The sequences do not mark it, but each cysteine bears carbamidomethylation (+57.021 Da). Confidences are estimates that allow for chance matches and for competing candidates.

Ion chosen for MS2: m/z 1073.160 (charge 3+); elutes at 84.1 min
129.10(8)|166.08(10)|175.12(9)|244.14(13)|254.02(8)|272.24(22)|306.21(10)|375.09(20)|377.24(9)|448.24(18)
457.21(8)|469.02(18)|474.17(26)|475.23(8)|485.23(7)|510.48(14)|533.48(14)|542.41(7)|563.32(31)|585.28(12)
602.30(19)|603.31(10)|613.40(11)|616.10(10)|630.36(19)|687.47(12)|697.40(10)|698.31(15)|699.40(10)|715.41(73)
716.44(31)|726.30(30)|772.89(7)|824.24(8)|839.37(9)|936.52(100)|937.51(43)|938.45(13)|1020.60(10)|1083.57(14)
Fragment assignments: y8 at 936.52; b6 at 715.41; y8 M+1 at 937.51; y5 at 563.32; b6 M+1 at 716.44; y6 at 726.30; y8 2+ at 469.02; y4 at 448.24; b6-NH3 at 698.31; y9 at 1083.57; a6 at 687.47; y2 at 306.21; b6-H2O at 697.40; y1 at 175.12; y3 at 377.24; y7 at 839.37; y14 2+ at 824.24; a4 at 457.21; b4 at 485.23; y9 2+ at 542.41
Candidate sequences:
1) IKNEMVPGVEGGMTQYDGEVM[Oxidation]PIYDAAMR - fairly high
PTMs: oxidation on M21
Formula: C137H217N35O46S4
Calculated monoisotopic mass: 3216.4600 Da
Explained intensity: 64%
Bonds covered: 12 of 28
Measured neutral mass: 3216.458 Da

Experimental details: Organisms in this study: Rhizobium sp. Leaf68 and Sphingomonas sp. Leaf257. Enzyme used for proteolysis: trypsin. The peptide ions were fragmented by HCD; the mass spectrometer was Orbitrap Fusion. Fragments were measured at unit resolution, so match them within 0.5 m/z.